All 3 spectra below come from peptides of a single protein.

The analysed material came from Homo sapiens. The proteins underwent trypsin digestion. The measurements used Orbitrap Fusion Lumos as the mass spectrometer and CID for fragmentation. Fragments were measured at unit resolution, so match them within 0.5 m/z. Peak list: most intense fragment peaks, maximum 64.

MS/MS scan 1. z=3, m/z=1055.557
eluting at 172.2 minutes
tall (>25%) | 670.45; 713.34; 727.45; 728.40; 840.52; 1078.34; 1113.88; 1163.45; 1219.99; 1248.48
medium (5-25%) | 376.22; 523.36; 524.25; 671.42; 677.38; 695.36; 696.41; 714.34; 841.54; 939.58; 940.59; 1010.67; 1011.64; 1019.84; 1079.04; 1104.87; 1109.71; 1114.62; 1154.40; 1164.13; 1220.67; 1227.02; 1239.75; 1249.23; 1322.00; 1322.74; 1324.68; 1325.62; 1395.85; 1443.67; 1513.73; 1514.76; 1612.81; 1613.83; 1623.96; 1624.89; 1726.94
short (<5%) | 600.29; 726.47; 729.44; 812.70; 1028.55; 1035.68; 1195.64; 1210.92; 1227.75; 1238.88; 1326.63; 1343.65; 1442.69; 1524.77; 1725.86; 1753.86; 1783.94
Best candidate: TGPAATTLPDGAAAESLVESSEVAVIGFFK[+229.1629]
ID confidence: near certain
Peaks accounted for: 376.22 = y1, 523.36 = y2, 524.25 = y2 M+1, 600.29 = b7, 670.45 = y3, 671.42 = y3 M+1, 695.36 = b8-H2O, 696.41 = b8-H2O M+1, 713.34 = b8, 714.34 = b8 M+1, 727.45 = y4, 728.40 = y4 M+1, 840.52 = y5, 841.54 = y5 M+1, 939.58 = y6, 940.59 = y6 M+1, 1010.67 = y7, 1011.64 = y7 M+1, 1028.55 = b22++, 1078.34 = b23++, 1109.71 = y8, 1113.88 = b24++, 1163.45 = b25++, 1195.64 = b14, 1219.99 = b26++, 1220.67 = y9-H2O, 1227.02 = y22++, 1238.88 = y9, 1248.48 = b27++, 1322.00 = b28++, 1324.68 = b15, 1325.62 = y10 or y24-NH3++, 1524.77 = b17, 1753.86 = y14

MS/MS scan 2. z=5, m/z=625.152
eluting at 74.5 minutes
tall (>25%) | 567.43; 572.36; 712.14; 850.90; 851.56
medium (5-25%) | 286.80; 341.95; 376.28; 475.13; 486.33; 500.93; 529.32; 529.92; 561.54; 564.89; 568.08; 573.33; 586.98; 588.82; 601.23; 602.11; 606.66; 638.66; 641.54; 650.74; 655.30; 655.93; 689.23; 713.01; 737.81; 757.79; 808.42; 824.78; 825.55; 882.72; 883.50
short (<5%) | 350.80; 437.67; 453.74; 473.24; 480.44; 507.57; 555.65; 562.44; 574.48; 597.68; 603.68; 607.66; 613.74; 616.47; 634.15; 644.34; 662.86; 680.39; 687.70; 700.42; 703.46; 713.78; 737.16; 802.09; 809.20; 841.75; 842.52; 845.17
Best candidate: IK[+229.1629]PHLM[+15.9949]SQELPEDWDK[+229.1629]QPVK[+229.1629]
ID confidence: near certain
Peaks accounted for: 286.80 = y3++, 376.28 = y1, 475.13 = y2 or b10+++, 567.43 = y10+++, 568.08 = b3, 572.36 = y3, 573.33 = y3 M+1, 586.98 = y6++, 650.74 = b14+++, 655.30 = b9++, 689.23 = b15+++, 700.42 = y4, 712.14 = b10++, 850.90 = y10++ or b17+++, 882.72 = b13++

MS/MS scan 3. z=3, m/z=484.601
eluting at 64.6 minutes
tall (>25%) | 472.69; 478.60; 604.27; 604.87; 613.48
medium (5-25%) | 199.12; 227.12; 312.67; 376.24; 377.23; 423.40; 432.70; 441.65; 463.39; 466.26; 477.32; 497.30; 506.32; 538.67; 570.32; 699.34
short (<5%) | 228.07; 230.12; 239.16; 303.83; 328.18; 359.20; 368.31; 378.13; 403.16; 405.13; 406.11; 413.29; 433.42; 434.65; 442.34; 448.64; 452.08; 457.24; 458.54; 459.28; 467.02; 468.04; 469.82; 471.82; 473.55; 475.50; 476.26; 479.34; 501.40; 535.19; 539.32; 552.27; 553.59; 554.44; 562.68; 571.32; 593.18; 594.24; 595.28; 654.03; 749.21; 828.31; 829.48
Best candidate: LITLEEEM[+15.9949]TK[+229.1629]
ID confidence: near certain
Peaks accounted for: 199.12 = a2, 227.12 = b2, 328.18 = b3, 359.20 = y1-NH3, 376.24 = y1, 441.65 = y5++, 459.28 = y2-H2O, 477.32 = y2, 478.60 = prec-H2O+++, 506.32 = y6++, 552.27 = b5-H2O, 570.32 = b5, 571.32 = b5 M+1, 604.27 = y8-H2O++, 613.48 = y8++, 699.34 = b6, 828.31 = b7, 829.48 = b7 M+1

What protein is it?
Protein disulfide-isomerase (P4HB, P07237).

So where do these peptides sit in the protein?
TGPAATTLPDGAAAESLVESSEVAVIGFFK (133-162), LITLEEEMTK (317-326), IKPHLMSQELPEDWDKQPVK (351-370).

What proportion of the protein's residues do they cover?
The sequence coverage is 60 of 508 residues, equal to 12%.